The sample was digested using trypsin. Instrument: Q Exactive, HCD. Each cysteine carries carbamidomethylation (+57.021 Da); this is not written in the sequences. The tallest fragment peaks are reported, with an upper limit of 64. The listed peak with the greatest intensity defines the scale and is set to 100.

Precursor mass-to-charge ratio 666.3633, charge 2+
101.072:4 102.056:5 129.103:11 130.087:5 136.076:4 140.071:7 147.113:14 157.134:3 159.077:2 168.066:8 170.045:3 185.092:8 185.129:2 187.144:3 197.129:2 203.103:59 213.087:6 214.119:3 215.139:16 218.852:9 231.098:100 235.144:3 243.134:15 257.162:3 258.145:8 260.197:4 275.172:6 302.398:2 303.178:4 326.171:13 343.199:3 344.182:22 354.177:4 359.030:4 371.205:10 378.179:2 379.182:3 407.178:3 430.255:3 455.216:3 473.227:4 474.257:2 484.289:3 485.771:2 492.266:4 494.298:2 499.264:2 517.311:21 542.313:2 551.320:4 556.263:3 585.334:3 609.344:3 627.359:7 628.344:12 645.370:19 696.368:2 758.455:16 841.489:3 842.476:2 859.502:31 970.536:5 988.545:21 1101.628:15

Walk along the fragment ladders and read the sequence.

The precursor, m/z 666.3633 with charge state 2+, has neutral mass 1330.712 Da.

The y series goes from the C-terminus, and its starting value is water plus a proton (19.018):
y1 147.113: +128.095 = K
y2 275.172: +128.059 = Q
y 517.311: +242.139 = possibly E + L/I, or K + N (order not shown)
y 645.370: +128.059 = Q
y 758.455: +113.085 = L/I
y 859.502: +101.047 = T
y 988.545: +129.043 = E
y 1101.628: +113.083 = L/I
Step from the final y ion to the whole peptide (MH+): 230.09 = possibly E + T, or M + V (order not shown)

We read the b series from the N-terminus, starting from a proton (1.007):
b2 231.098: +230.091 = possibly E + T, or M + V (order not shown)
b3 344.182: +113.084 = L/I
b4 473.227: +129.045 = E

That gives {230.091}LETLQ{242.139}QK; these steps do not settle the rest. I and L are not distinguished.

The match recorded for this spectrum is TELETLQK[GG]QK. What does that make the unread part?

230.091: TE, 230.090 by calculation
242.139: K[GG], 242.138 by calculation
Peptide mass: 1330.709 Da (calculated).

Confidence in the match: very high
Identified fragments: 101.072 = imm Q | 102.056 = imm E | 129.103 = y1-18 | 130.087 = y1-17 | 147.113 = y1 | 187.144 = internal TL-28 | 197.129 = internal TL-18 | 203.103 = a2 | 213.087 = b2-18 | 215.139 = internal TL | 231.098 = b2 | 243.134 = internal EL | 257.162 = y2-18 | 258.145 = y2-17 | 275.172 = y2 | 326.171 = b3-18 | 343.199 = internal TLQ | 344.182 = b3 | 371.205 = internal QK[GG] | 430.255 = y6^2 | 455.216 = b4-18 | 473.227 = b4 | 484.289 = internal LQK[GG] | 485.771 = y7-18^2 | 499.264 = internal QK[GG]Q | 517.311 = y3 | 542.313 = y8-18^2 | 551.320 = y8^2 | 556.263 = b5-18 | 585.334 = internal TLQK[GG] | 627.359 = y4-18 | 628.344 = y4-17 | 645.370 = y4 | 758.455 = y5 | 841.489 = y6-18 | 842.476 = y6-17 | 859.502 = y6 | 970.536 = y7-18 | 988.545 = y7 | 1101.628 = y8